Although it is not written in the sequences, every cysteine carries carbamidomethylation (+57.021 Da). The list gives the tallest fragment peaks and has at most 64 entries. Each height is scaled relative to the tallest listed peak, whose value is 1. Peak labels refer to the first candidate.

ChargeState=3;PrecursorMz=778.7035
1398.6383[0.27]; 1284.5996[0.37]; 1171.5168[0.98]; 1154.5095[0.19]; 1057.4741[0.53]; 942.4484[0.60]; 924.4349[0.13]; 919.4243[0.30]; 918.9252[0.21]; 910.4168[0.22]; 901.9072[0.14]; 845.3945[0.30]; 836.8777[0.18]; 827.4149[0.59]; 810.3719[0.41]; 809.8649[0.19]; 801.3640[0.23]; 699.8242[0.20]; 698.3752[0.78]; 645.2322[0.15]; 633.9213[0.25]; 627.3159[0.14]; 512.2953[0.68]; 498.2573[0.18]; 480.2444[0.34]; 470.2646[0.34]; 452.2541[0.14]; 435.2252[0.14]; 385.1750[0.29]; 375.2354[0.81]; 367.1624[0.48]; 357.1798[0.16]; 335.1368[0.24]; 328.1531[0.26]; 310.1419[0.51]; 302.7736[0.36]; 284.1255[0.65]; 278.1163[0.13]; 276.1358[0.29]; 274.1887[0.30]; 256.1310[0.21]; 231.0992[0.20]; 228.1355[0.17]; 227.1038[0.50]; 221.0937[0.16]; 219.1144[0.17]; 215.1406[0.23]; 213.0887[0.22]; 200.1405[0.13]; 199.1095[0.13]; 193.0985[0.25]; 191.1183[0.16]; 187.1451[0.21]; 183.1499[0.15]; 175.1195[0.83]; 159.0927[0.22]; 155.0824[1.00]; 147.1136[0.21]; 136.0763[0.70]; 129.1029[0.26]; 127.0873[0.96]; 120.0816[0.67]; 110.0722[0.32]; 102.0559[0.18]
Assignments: [(175.1195, "y(1)"), (274.1887, "y(2)"), (375.2354, "y(3)"), (512.2953, "y(4)"), (698.3752, "y(5)"), (827.4149, "y(6)"), (942.4484, "y(7)"), (1057.4741, "y(8)"), (1171.5168, "y(9)"), (1284.5996, "y(10)"), (1398.6383, "y(11)"), (699.8242, "y(11) 2+"), (809.8649, "y(13) 2+"), (845.3945, "y(14) 2+"), (918.9252, "y(15) 2+"), (155.0824, "b(2)"), (284.1255, "b(3)"), (385.1750, "b(4)"), (498.2573, "b(5)"), (924.4349, "y(7)-H2O"), (801.3640, "y(13)-NH3 2+"), (836.8777, "y(14)-NH3 2+"), (910.4168, "y(15)-NH3 2+"), (367.1624, "b(4)-H2O"), (480.2444, "b(5)-H2O"), (627.3159, "b(6)-H2O"), (127.0873, "a(2)"), (256.1310, "a(3)"), (357.1798, "a(4)"), (470.2646, "a(5)"), (187.1451, "int. TL-CO"), (191.1183, "int. FA-CO"), (193.0985, "int. GY-CO"), (199.1095, "int. PE-CO"), (200.1405, "int. NL-CO"), (213.0887, "int. ET-H2O"), (215.1406, "int. TL"), (219.1144, "int. FA"), (221.0937, "int. GY"), (227.1038, "int. PE"), (228.1355, "int. NL"), (231.0992, "int. ET"), (276.1358, "int. FAG"), (278.1163, "int. YN"), (310.1419, "int. PET-H2O"), (328.1531, "int. PET"), (335.1368, "int. GYN"), (102.0559, "immonium E"), (110.0722, "immonium H"), (120.0816, "immonium F"), (136.0763, "immonium Y"), (159.0927, "immonium W"), (919.4243, "y(15) 2+ 13C")]
Possible identities:
1. GPETLFAGYNLNDN[+0.9840]EWHTVR, 99%
PTMs: deamidation on N14; Chemical formula: C104H148N28O34; Calculated mass: 2333.0713 Da; Neutral mass: 2333.089 Da

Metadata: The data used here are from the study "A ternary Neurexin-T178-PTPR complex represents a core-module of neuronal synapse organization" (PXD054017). The study covers Mus musculus and Rattus norvegicus. The proteins underwent trypsin digestion. Fragmentation type: HCD.